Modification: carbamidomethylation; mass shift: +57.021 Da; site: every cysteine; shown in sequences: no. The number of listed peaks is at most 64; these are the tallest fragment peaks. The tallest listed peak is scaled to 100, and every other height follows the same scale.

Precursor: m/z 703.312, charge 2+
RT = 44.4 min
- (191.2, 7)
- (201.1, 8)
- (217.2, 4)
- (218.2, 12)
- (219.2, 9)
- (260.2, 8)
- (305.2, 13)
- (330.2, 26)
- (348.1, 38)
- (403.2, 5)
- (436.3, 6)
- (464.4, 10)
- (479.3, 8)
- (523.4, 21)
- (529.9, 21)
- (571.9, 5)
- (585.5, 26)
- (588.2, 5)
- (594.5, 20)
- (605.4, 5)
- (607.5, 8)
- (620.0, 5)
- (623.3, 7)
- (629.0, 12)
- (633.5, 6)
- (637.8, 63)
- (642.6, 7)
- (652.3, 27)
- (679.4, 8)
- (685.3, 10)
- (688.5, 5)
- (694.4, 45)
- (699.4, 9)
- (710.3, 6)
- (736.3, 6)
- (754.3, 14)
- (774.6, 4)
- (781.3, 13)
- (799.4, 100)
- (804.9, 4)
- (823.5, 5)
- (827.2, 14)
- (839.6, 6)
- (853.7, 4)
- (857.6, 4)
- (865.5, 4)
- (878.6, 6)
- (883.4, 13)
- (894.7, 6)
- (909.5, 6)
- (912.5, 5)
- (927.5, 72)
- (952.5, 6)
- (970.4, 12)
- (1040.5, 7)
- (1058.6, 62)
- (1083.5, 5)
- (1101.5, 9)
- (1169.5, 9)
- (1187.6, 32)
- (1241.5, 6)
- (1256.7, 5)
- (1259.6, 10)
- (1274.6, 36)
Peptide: MSEMKFESMSAK [secure]
Chemical formula: C58H96N14O20S3
Theoretical neutral mass: 1404.6087 Da
Matched intensity: 80%
Bond coverage: 11 of 11
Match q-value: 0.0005
Protein: Titin (TTN, A0ABM5EUM0)
Taxon: Pogona vitticeps
Precursor neutral mass: 1404.609 Da
What each peak is:
a2	191.2
b2-H2O	201.1
y2	218.2
y3	305.2
b3-H2O	330.2
b3	348.1
y4	436.3
y8++	464.4
b4	479.3
y5	523.4
y9++	529.9
y10++	594.5
y11-H2O++	629.0
y11++	637.8
y6	652.3
precursor-H2O++	694.4
b6-H2O	736.3
b6	754.3
y7-H2O	781.3
y7	799.4
b7-H2O	865.5
b7	883.4
y8-H2O	909.5
y8	927.5
b8-H2O	952.5
b8	970.4
y9-H2O	1040.5
y9	1058.6
b9-H2O	1083.5
b9	1101.5
y10-H2O	1169.5
y10	1187.6
b11-H2O	1241.5
y11-H2O	1256.7
b11	1259.6
y11	1274.6

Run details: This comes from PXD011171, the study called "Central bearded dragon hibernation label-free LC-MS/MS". Source organism: Pogona vitticeps. The peptides result from digestion with trypsin. The peptides were measured on Orbitrap Fusion Lumos. The fragment scans are low resolution (about ±0.5 m/z).